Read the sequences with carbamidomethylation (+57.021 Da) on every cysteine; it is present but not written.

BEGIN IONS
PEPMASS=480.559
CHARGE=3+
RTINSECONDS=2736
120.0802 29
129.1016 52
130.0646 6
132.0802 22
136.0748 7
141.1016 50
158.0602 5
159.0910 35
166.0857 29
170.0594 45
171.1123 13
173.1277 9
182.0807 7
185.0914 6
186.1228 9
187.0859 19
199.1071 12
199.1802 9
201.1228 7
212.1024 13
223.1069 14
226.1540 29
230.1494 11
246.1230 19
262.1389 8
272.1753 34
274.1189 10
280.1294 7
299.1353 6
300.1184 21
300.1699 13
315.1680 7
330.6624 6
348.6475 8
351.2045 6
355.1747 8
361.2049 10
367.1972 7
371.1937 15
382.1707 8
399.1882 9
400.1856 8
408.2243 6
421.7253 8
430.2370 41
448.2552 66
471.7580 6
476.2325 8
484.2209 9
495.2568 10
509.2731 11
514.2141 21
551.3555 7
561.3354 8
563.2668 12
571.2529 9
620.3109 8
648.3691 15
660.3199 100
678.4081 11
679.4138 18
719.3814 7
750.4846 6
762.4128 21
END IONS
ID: WGKESPDMTKNF (fairly high)
PTMs: none | Molecular formula: C64H94N16O20S | Theoretical neutral mass: 1438.6551 Da | Explained intensity: 13% | Bonds covered: 4 of 11 | Observed mass: 1438.655 Da | Order not fixed by the main ion series: W1-M8
Peak annotations:
159.09 → imm W
120.08 → imm F
166.09 → y1
509.27 → y4
571.25 → b5-17
484.22 → b4-17
355.17 → b3-17
280.13 → y2
408.22 → y3
Apparently also in the isolation window: TPNSIPKGF [z=2] - b2 199.11, y2 223.11, y3 351.20, b4 400.19, y4 448.26, y5 561.34, y6 648.37, y7 762.41

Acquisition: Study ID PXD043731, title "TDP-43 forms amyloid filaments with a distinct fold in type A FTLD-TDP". Organism(s): Homo sapiens. The study determines cryo-EM structures of assembled TDP-43 filaments from prefrontal cortex of individuals with type A FTLD-TDP. Mass spectrometry of the sarkosyl-insoluble, pronase-treated filament fraction was used to identify post-translational modifications of assembled TDP-43. The two runs are STAGE-tip fractions of chymotryptic digests; there is no control group. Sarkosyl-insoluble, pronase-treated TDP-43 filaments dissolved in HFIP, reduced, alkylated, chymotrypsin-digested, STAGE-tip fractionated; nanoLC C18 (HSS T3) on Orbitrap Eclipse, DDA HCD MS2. Digestion: chymotrypsin. Instrument: Orbitrap Eclipse; fragmentation: HCD.